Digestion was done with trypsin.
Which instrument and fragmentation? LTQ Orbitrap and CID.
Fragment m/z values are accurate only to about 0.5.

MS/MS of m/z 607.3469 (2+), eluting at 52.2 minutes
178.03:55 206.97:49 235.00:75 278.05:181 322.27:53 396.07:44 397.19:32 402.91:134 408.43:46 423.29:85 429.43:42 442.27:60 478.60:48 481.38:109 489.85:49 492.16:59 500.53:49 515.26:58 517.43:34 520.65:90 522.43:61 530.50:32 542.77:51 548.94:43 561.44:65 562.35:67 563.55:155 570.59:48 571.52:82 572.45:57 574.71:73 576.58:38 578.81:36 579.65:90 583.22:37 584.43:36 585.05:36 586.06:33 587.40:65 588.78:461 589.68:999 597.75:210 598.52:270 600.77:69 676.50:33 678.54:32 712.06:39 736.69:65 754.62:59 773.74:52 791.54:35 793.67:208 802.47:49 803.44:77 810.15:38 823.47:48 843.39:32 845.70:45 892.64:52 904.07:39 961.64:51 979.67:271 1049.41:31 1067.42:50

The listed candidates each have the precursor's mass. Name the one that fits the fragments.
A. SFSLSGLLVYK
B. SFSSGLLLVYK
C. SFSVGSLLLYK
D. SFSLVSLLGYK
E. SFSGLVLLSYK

Choice C (SFSVGSLLLYK). Matches among the b and y ions: 10 for A, 11 for B, 15 for C, 8 for D and 10 for E.

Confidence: 99%
Assignments:
322.27 b3
423.29 y3
481.38 y9-H2O++
598.52 precursor-H2O++
678.54 b7
791.54 b8
793.67 y7
892.64 y8
961.64 y9-H2O
979.67 y9